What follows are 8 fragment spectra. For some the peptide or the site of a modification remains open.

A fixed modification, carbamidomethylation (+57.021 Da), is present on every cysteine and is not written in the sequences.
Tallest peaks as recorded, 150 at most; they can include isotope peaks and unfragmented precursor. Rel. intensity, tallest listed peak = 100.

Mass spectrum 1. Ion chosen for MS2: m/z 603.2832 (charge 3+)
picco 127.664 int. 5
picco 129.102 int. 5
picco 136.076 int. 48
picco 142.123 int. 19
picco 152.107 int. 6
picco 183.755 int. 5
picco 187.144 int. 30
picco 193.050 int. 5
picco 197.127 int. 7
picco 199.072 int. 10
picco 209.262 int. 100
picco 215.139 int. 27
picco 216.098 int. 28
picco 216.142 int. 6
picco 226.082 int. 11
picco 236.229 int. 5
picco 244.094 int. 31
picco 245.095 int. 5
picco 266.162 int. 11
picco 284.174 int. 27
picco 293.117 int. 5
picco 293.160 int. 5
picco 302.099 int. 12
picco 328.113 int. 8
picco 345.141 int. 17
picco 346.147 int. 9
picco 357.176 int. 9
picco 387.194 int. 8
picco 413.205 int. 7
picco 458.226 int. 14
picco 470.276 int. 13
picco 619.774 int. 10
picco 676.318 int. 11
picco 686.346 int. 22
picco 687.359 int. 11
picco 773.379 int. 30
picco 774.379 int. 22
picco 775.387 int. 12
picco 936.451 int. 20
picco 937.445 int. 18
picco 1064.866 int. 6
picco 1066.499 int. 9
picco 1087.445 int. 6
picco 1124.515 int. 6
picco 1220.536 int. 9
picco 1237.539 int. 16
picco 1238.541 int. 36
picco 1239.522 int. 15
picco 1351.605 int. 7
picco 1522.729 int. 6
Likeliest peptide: ITNELN[Deamidated]GEYSSESVHK
Confidence in the match: 99%
Mods: deamidation on N6 | Precursor error: +0.3 ppm | Bond coverage: 8 of 15
Assignments:
* 129.102 = y1-18
* 136.076 = Y immonium
* 187.144 = a2
* 197.127 = b2-18
* 215.139 = b2
* 216.142 = b2+i
* 266.162 = y2-18
* 284.174 = y2
* 302.099 = int N[Deamidated]GE
* 345.141 = int TNE
* 357.176 = int NEL
* 387.194 = y7(2+)
* 458.226 = b4
* 470.276 = y4
* 686.346 = b6
* 687.359 = b6+i
* 773.379 = y7
* 774.379 = y7+i
* 775.387 = y7+2i
* 936.451 = y8
* 937.445 = y8+i
* 1237.539 = y11

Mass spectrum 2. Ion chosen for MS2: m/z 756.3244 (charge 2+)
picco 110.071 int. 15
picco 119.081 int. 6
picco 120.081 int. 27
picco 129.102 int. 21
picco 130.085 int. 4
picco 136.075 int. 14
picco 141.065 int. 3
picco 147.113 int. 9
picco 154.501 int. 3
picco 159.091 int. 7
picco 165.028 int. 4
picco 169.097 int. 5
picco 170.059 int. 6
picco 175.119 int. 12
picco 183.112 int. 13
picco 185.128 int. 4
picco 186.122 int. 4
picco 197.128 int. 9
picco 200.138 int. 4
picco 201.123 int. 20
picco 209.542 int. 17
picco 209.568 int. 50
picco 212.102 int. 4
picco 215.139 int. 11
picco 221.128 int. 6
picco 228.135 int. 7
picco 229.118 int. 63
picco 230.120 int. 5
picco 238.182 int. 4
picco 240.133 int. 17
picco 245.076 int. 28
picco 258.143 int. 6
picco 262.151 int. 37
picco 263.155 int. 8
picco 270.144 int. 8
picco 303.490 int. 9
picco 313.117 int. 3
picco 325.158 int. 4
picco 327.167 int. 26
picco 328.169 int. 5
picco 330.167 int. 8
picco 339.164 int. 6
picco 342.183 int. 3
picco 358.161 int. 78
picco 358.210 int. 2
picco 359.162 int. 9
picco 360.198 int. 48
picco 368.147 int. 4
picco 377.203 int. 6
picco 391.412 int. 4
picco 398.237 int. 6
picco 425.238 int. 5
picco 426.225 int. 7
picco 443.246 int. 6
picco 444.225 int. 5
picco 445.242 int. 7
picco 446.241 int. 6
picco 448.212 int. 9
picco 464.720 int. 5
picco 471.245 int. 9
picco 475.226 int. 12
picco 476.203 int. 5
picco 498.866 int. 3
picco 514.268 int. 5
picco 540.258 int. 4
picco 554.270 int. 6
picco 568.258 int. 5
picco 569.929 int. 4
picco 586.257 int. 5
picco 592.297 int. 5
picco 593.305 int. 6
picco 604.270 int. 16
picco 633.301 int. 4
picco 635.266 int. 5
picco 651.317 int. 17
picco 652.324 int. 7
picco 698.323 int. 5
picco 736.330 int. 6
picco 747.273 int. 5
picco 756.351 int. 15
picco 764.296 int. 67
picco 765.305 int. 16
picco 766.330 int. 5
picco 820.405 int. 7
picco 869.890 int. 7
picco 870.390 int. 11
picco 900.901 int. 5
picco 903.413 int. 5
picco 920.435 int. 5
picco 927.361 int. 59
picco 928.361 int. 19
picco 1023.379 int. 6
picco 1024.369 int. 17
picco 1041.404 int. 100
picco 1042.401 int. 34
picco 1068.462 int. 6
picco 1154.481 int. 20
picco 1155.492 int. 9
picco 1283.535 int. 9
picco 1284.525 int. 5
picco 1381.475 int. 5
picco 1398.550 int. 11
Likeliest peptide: IDEINYCEN[Deamidated]GQR
Confidence in the match: 99%
Mods: deamidation on N9 | Precursor error: -1.0 ppm | Bond coverage: 10 of 11
Assignments:
* 136.075 = Y immonium
* 175.119 = y1
* 200.138 = int IN-28
* 201.123 = a2
* 228.135 = int IN
* 229.118 = b2
* 230.120 = b2+i
* 245.076 = int DE
* 330.167 = a3
* 342.183 = y3-18
* 358.161 = b3
* 359.162 = b3+i
* 360.198 = y3
* 443.246 = a4
* 471.245 = b4
* 475.226 = y4
* 568.258 = b5-17
* 586.257 = y5-18
* 604.270 = y5
* 747.273 = y6-17
* 764.296 = y6
* 765.305 = y6+i
* 927.361 = y7
* 928.361 = y7+i
* 1024.369 = y8-17
* 1041.404 = y8
* 1042.401 = y8+i
* 1154.481 = y9
* 1155.492 = y9+i
* 1283.535 = y10
* 1284.525 = y10+i
* 1398.550 = y11

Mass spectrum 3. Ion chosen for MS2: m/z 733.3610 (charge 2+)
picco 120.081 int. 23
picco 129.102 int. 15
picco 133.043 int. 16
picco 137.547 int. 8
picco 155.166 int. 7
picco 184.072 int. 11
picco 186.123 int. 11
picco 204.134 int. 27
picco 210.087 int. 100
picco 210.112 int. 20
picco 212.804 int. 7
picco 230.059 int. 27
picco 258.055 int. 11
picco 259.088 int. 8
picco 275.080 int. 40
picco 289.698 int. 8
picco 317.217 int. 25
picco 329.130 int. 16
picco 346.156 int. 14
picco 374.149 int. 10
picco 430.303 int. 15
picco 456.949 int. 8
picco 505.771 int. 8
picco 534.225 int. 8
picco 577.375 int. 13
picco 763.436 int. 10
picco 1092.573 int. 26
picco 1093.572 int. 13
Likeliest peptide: CNVN[Deamidated]DVWFILGK
Confidence in the match: 99%
Mods: deamidation on N4 | Precursor error: +0.2 ppm | Bond coverage: 6 of 11
Assignments:
* 120.081 = F immonium
* 129.102 = y1-18
* 133.043 = a1
* 186.123 = y2-18
* 204.134 = y2
* 258.055 = b2-17
* 275.080 = b2
* 317.217 = y3
* 346.156 = a3
* 374.149 = b3
* 430.303 = y4
* 577.375 = y5
* 1092.573 = y9
* 1093.572 = y9+i

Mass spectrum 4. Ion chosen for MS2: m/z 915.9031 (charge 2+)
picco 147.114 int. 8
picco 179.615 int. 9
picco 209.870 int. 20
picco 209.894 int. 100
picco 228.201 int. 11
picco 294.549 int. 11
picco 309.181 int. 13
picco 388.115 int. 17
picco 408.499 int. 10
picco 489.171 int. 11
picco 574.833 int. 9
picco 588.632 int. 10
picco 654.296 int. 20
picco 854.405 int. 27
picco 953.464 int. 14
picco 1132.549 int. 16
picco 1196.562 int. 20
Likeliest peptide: no confident match

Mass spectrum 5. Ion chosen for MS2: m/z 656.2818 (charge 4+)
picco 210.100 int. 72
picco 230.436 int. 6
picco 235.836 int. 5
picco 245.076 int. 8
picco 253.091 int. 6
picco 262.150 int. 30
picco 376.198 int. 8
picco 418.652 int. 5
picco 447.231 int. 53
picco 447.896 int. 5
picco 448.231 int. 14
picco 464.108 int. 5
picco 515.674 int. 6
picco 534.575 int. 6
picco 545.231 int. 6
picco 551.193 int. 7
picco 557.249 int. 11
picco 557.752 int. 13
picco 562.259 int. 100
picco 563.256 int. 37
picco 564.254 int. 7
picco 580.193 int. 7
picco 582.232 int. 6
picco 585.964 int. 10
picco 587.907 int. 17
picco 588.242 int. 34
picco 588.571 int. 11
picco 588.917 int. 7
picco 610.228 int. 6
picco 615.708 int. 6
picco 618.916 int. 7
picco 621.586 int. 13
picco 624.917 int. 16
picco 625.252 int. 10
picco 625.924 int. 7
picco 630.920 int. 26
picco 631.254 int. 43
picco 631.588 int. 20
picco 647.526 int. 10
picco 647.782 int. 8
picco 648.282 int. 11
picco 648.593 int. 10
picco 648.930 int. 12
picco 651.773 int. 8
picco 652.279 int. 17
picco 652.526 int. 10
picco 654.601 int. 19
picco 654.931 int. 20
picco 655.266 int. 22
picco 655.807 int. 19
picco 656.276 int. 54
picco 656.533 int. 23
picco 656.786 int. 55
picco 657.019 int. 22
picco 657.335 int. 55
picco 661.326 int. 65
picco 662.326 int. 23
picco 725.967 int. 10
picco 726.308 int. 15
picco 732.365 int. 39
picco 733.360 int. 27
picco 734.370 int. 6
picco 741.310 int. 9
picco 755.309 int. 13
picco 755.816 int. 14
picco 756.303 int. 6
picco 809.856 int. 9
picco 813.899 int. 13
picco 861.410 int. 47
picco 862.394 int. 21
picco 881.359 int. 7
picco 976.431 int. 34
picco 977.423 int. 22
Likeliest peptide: none found

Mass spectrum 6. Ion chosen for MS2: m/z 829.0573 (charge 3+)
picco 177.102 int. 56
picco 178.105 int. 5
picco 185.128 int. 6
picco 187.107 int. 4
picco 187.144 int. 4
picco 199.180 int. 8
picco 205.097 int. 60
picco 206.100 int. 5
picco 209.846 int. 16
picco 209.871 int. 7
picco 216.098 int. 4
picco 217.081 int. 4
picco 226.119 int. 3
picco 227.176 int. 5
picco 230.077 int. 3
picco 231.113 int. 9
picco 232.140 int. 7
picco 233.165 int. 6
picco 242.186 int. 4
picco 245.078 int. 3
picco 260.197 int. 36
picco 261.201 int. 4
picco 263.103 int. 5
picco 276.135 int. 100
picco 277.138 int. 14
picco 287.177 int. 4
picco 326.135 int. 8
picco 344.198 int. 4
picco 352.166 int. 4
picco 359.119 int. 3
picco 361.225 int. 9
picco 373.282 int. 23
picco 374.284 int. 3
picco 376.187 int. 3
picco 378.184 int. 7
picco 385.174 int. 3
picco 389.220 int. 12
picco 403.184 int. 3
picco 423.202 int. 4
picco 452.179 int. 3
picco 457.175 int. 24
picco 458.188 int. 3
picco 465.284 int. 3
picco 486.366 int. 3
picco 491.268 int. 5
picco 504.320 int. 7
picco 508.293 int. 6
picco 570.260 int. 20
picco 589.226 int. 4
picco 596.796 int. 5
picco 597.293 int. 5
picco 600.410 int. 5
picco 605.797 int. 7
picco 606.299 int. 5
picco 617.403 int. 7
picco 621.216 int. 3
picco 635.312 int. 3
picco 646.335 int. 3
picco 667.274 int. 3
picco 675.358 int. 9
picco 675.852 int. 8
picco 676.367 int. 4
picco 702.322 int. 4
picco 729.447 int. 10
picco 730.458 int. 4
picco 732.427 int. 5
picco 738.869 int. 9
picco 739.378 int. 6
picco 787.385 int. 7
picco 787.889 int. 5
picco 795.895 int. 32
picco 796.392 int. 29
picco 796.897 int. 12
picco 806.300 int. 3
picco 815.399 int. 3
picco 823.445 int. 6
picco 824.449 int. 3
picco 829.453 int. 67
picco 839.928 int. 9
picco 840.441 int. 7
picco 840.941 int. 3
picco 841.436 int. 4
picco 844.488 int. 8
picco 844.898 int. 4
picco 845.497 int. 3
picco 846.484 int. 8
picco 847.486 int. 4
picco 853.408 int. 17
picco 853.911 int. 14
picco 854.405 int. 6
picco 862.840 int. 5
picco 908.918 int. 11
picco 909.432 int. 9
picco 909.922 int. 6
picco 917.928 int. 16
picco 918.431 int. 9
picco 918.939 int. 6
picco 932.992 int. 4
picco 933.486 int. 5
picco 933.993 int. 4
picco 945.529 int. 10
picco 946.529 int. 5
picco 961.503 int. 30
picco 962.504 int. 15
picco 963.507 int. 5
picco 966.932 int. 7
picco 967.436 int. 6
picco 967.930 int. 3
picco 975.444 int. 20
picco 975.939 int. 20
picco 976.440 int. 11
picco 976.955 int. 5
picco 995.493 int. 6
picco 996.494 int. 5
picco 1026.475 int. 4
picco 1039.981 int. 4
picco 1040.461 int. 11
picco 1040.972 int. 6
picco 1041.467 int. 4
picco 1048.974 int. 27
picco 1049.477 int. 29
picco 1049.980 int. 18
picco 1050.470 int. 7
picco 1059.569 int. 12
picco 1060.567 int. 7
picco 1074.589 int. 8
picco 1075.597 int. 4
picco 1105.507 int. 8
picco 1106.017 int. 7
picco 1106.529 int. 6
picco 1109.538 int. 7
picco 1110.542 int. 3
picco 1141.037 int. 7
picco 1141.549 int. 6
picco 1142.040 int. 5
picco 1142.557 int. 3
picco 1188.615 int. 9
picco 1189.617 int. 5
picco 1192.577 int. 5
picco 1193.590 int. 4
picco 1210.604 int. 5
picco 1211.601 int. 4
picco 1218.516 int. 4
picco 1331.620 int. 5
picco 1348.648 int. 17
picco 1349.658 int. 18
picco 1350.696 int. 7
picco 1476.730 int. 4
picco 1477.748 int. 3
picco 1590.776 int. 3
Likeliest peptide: GFALFDEN[Deamidated]NKCENTDENLILK
Confidence in the match: 90%
Alternatives: GFALFDENN[Deamidated]KCENTDENLILK, 5%
The site of the modification is ambiguous.
Mods: deamidation on N8 | Precursor error: +0.9 ppm | Bond coverage: 18 of 20
Assignments for the first candidate:
* 177.102 = a2
* 178.105 = a2+i
* 185.128 = int AL
* 187.144 = y3(2+)
* 199.180 = int LI-28
* 205.097 = b2
* 206.100 = b2+i
* 216.098 = int NT
* 217.081 = int TD
* 227.176 = int LI
* 230.077 = int N[Deamidated]N
* 242.186 = y2-18
* 245.078 = int DE
* 260.197 = y2
* 261.201 = y2+i
* 263.103 = int FD
* 276.135 = b3
* 277.138 = b3+i
* 359.119 = int EN[Deamidated]N
* 361.225 = a4
* 373.282 = y3
* 374.284 = y3+i
* 376.187 = int LFD
* 389.220 = b4
* 486.366 = y4
* 600.410 = y5
* 729.447 = y6
* 730.458 = y6+i
* 738.869 = y12(2+)
* 739.378 = y12(2+)+i
* 787.385 = y13-17(2+)
* 787.889 = y13-17(2+)+i
* 795.895 = y13(2+)
* 796.392 = y13(2+)+i
* 796.897 = y13(2+)+2i
* 844.488 = y7
* 844.898 = y14-17(2+)
* 845.497 = y7+i
* 853.408 = y14(2+)
* 853.911 = y14(2+)+i
* 854.405 = y14(2+)+2i
* 908.918 = y15-18(2+)
* 909.432 = y15-18(2+)+i
* 909.922 = y15-18(2+)+2i
* 917.928 = y15(2+)
* 918.431 = y15(2+)+i
* 918.939 = y15(2+)+2i
* 945.529 = y8
* 946.529 = y8+i
* 966.932 = y16-17(2+)
* 967.436 = y16-17(2+)+i
* 967.930 = y16-17(2+)+2i
* 975.444 = y16(2+)
* 975.939 = y16(2+)+i
* 976.440 = y16(2+)+2i
* 976.955 = y16(2+)+3i
* 1039.981 = y17-18(2+)
* 1040.461 = y17-17(2+)
* 1040.972 = y17-17(2+)+i
* 1041.467 = y17-17(2+)+2i
* 1048.974 = y17(2+)
* 1049.477 = y17(2+)+i
* 1049.980 = y17(2+)+2i
* 1050.470 = y17(2+)+3i
* 1059.569 = y9
* 1060.567 = y9+i
* 1105.507 = y18(2+)
* 1106.017 = y18(2+)+i
* 1106.529 = y18(2+)+2i
* 1141.037 = y19(2+)
* 1141.549 = y19(2+)+i
* 1142.040 = y19(2+)+2i
* 1142.557 = y19(2+)+3i
* 1188.615 = y10
* 1189.617 = y10+i
* 1331.620 = y11-17
* 1348.648 = y11
* 1349.658 = y11+i
* 1476.730 = y12
* 1477.748 = y12+i
* 1590.776 = y13

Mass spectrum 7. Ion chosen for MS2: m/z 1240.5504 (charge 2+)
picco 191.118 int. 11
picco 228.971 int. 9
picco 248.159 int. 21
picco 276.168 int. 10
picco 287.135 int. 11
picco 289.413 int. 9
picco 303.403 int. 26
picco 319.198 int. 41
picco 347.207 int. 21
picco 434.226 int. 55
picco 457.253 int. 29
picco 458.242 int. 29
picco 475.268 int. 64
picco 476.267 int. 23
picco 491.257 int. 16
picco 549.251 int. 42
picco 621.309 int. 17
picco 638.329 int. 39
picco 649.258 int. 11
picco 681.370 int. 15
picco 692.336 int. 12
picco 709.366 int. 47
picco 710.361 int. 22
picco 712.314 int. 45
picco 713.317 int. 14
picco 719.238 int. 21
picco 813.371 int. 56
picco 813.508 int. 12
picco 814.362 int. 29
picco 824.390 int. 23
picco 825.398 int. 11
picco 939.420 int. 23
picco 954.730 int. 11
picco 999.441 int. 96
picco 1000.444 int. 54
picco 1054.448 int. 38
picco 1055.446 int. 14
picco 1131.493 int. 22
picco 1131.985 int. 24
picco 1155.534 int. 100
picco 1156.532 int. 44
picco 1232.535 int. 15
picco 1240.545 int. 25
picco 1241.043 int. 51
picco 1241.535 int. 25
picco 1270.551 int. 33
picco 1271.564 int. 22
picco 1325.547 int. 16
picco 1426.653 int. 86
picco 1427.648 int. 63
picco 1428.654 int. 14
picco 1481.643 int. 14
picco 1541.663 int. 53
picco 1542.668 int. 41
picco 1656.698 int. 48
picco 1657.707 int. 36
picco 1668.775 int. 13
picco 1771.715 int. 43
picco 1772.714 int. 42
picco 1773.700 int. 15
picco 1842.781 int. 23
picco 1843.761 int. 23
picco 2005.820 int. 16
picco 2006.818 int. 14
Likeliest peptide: AFKQYAN[Deamidated]DN[Deamidated]GVDGVWTYDDATK
Confidence in the match: 99%
Mods: deamidation on N7 and deamidation on N9 | Precursor error: +1.9 ppm | Bond coverage: 17 of 21
Assignments:
* 191.118 = a2
* 248.159 = y2
* 276.168 = int FK
* 319.198 = y3
* 347.207 = b3
* 434.226 = y4
* 457.253 = b4-18
* 458.242 = b4-17
* 475.268 = b4
* 476.267 = b4+i
* 491.257 = int KQYA
* 549.251 = y5
* 621.309 = b5-17
* 638.329 = b5
* 681.370 = a6
* 692.336 = b6-17
* 709.366 = b6
* 710.361 = b6+i
* 712.314 = y6
* 713.317 = y6+i
* 813.371 = y7
* 814.362 = y7+i
* 824.390 = b7
* 825.398 = b7+i
* 939.420 = b8
* 999.441 = y8
* 1000.444 = y8+i
* 1054.448 = b9
* 1055.446 = b9+i
* 1131.493 = y20(2+)
* 1131.985 = y20(2+)+i
* 1155.534 = y10
* 1156.532 = y10+i
* 1240.545 = precursor(2+)
* 1241.043 = precursor(2+)+i
* 1241.535 = precursor(2+)+2i
* 1270.551 = y11
* 1271.564 = y11+i
* 1325.547 = b12
* 1426.653 = y13
* 1427.648 = y13+i
* 1428.654 = y13+2i
* 1481.643 = b14
* 1541.663 = y14
* 1542.668 = y14+i
* 1656.698 = y15
* 1657.707 = y15+i
* 1771.715 = y16
* 1772.714 = y16+i
* 1773.700 = y16+2i
* 1842.781 = y17
* 1843.761 = y17+i
* 2005.820 = y18
* 2006.818 = y18+i

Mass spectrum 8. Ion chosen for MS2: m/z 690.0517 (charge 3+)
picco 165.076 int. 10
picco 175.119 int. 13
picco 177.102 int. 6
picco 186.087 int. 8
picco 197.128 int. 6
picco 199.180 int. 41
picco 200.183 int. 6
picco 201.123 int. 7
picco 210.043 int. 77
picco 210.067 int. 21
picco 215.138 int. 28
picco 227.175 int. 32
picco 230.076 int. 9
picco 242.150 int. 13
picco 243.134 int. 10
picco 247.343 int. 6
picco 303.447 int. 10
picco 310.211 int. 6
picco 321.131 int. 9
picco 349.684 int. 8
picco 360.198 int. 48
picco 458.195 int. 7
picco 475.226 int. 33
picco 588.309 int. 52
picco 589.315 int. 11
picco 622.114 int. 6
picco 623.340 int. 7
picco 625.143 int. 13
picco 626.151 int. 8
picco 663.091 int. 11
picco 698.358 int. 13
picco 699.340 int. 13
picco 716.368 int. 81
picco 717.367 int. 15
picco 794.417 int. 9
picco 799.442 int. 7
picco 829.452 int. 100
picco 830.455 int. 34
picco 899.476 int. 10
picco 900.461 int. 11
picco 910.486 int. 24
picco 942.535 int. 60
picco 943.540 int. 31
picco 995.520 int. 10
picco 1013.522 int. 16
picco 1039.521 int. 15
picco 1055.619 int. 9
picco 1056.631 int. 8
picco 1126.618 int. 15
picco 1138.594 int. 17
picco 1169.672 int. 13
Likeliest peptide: unknown

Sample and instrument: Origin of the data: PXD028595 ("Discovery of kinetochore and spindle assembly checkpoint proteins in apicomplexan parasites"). organism=Plasmodium berghei anka. The study seeks kinetochore and spindle assembly checkpoint proteins in apicomplexan parasites, which lack most canonical kinetochore components. Tagged candidate proteins in Plasmodium berghei were immunoprecipitated and their interacting partners identified by LC-MS/MS, leading to nine new apicomplexan kinetochore proteins. On-bead reduction (DTE), alkylation (iodoacetamide) and overnight trypsin digestion in urea/ammonium bicarbonate, C18 desalting; nanoLC (Easy nLC 1000, 25 cm C18, 90 min) on Q Exactive HF, data-dependent HCD top 20. The instrument in this experiment was Q Exactive HF.